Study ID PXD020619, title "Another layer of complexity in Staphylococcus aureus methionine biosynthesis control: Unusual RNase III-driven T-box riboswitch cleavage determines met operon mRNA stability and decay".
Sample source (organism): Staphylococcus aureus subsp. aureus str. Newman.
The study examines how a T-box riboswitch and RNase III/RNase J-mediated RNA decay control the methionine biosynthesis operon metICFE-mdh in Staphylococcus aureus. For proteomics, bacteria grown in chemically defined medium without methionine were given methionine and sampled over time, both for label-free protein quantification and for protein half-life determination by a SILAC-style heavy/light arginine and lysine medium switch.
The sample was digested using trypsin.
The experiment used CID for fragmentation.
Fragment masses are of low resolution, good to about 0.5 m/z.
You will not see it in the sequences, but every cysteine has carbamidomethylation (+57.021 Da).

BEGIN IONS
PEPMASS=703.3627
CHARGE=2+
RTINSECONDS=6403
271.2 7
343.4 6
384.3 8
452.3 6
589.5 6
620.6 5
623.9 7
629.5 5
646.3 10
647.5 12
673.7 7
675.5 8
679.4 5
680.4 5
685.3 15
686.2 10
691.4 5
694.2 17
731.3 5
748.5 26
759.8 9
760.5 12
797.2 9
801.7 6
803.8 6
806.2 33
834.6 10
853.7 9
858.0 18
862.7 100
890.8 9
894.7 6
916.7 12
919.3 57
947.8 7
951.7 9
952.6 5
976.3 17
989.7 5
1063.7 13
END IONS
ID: NDIFGVIGYSGAGK(+8)
Estimated confidence: 0.30
Lower-ranked matches: -
Measured neutral mass: 1404.711 Da
Peak labels: y7 at 647.5, y8 +I at 760.5, y10 +GV at 916.7, y11 +F at 1063.7, b3 +NDI at 343.4, b6 +FGV at 646.3, a9 at 951.7